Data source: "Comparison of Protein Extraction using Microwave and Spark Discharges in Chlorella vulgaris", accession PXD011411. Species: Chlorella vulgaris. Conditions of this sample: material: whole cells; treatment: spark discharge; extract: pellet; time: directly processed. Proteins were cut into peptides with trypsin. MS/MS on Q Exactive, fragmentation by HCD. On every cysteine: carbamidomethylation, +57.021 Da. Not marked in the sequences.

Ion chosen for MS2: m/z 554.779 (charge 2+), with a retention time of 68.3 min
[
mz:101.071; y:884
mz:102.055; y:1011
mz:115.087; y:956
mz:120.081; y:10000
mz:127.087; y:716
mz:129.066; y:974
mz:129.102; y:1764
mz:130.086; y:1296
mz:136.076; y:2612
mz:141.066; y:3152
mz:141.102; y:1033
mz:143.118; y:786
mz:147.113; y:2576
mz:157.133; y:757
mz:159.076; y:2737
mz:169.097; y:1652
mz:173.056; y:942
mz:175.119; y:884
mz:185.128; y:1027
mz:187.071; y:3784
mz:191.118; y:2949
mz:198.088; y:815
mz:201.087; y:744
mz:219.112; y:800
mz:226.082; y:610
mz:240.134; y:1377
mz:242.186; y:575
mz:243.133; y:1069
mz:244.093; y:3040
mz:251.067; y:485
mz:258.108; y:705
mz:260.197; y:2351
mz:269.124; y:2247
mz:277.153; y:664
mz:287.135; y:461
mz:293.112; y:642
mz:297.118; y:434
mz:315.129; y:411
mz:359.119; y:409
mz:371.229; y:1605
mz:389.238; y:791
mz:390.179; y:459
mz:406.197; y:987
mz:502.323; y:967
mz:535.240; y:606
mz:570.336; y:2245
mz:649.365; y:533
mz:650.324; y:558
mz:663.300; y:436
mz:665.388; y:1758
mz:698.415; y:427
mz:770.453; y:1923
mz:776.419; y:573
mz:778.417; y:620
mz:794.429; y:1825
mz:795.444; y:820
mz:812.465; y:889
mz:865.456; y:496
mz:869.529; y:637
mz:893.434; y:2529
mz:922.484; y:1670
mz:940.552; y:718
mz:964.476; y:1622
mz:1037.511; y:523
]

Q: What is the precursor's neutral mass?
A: Subtract 1.00728 from the m/z and multiply the result by 2: 1107.543 Da.

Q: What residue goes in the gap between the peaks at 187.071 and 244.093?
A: Subtraction gives 57.022, which matches the residue mass of glycine (G) (57.021).

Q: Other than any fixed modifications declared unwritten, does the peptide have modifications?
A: No reportable modification.

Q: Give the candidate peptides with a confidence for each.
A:
1. ADGAEYLEIK 0.99

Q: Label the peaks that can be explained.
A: [(187.071, "b2"), (244.093, "b3"), (159.076, "a2"), (136.076, "Imm-Y"), (147.113, "y1"), (260.197, "y2"), (794.429, "y6"), (129.102, "y1-H2O"), (665.388, "y5"), (922.484, "y8"), (371.229, "y3-H2O"), (130.086, "y1-NH3"), (102.055, "Imm-E"), (406.197, "int EYL"), (502.323, "y4"), (389.238, "y3"), (258.108, "int GAE"), (226.082, "b3-H2O"), (535.240, "int EYLE"), (242.186, "y2-H2O"), (776.419, "y6-H2O"), (1037.511, "y9"), (287.135, "a4"), (297.118, "b4-H2O"), (315.129, "b4")]

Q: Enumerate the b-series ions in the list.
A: b2, b3 and b4.

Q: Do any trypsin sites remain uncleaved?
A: Missed cleavages: none.